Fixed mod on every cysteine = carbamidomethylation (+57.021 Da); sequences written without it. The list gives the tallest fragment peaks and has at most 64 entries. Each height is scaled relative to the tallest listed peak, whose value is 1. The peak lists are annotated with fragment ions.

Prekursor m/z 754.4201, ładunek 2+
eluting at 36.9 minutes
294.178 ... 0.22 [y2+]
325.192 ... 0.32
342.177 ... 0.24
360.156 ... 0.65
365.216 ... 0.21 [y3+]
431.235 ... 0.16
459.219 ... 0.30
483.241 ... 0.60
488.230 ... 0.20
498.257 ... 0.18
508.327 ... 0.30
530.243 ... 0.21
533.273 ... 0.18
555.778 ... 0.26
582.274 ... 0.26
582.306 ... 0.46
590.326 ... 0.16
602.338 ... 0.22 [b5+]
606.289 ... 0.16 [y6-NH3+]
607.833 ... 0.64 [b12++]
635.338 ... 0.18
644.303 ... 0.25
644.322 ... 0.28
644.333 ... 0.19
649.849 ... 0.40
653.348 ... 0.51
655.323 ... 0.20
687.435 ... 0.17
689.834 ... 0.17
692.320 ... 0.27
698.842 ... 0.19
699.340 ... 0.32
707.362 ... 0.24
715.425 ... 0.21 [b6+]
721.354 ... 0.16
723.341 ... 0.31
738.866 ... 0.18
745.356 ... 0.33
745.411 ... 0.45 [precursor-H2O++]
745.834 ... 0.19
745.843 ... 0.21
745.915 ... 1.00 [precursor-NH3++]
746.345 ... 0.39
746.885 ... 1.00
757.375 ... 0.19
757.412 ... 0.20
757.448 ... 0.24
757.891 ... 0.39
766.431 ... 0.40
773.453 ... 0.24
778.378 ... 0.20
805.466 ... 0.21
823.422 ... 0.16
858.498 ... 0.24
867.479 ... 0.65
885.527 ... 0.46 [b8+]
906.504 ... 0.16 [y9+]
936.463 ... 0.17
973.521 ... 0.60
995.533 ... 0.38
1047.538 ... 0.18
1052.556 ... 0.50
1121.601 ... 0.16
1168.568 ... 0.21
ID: RIAFNLGLSGNAFK - fairly confident, 90%
Monoisotopic mass: 1506.8307 Da
Matched intensity: 19%
Bonds covered: 5 of 13
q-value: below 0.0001
From protein: Succinate--CoA ligase [ADP-forming] subunit beta (sucC, A0AAC9CYZ6)
Neutral mass: 1506.826 Da
Likely also present: NINYNIGYTYFK, charge 2, m/z 755.37; its peaks: b3+ 342.177, y5+ 721.354, y6+ 778.378, y9+ 1168.568

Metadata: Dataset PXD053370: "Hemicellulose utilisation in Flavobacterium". Species of origin: Flavobacterium sp. F52. Sample conditions: strain: DSM2064 (UW101); material: whole cells; medium: minimal A medium with xyloglucan. Proteolysis was carried out with trypsin. The measurements were made on Orbitrap Fusion.